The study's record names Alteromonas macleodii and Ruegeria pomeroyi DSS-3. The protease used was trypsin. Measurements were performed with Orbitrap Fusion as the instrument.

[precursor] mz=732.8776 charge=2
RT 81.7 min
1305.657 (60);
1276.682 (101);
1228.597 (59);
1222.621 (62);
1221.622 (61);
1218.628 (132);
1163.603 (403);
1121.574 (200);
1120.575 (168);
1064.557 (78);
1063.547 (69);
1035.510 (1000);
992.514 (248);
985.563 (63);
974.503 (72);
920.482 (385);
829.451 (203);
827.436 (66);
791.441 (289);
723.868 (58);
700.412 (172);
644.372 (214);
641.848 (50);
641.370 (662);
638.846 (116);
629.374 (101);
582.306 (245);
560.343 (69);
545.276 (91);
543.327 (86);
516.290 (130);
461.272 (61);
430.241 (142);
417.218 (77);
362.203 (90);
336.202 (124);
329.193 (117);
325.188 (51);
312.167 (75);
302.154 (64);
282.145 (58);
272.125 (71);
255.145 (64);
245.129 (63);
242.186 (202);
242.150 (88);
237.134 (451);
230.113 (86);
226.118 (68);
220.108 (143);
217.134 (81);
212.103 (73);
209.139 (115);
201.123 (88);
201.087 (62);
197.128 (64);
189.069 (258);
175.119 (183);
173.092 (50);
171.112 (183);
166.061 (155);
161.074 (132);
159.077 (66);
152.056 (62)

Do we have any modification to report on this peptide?
The answer is no.

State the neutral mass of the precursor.
(m/z − 1.00728) × 2 = 1463.741 Da.

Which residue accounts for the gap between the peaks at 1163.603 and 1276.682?
The spacing of 113.079 matches leucine or isoleucine (L/I), whose residue mass is 113.084.

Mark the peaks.
y1 +R at 175.119, y3 +GP at 329.193, y5 +IT at 543.327, y6 +T at 644.372, y7 +F at 791.441, y8 +E at 920.482, y10 +KD at 1163.603, y10++ at 582.306, y11 +L at 1276.682, y11++ at 638.846, b2 +GM at 189.069, b3 +L at 302.154, b5 +KD at 545.276, b9 at 1035.510, y2-NH3 at 255.145, y3-NH3 at 312.167, a2 at 161.074, precursor-H2O++ at 723.868, internal TG at 159.077, internal LK at 242.186

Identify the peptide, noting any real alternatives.
GMLKDEFTITGPR 99%
Looks chimeric with: LGATGAYEAIVNQR/2 at m/z 731.89, with b2 at 171.112, b3 at 242.150, y3 at 417.218, y4 at 516.290, y5 at 629.374, y6 at 700.412, y7 at 829.451, y8 at 992.514, y9 at 1063.547, y10 at 1120.575, y11 at 1221.622